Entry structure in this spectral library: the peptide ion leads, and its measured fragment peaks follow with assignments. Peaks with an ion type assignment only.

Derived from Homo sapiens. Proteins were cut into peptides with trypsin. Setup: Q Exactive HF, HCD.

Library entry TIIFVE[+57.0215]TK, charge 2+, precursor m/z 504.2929
120.081: 51 F immonium; 129.103: 22 y1-H2O; 130.087: 6 y1-NH3; 147.113: 13 y1; 187.144: 100 a2; 215.139: 34 b2;
248.160: 9 y2; 360.229: 5 IFV internal; 433.206: 4 FVE[+57.0215] internal; 434.224: 9 y3; 533.297: 12 y4; 680.362: 18 y5;
793.446: 26 y6
Posterior probability: 0.90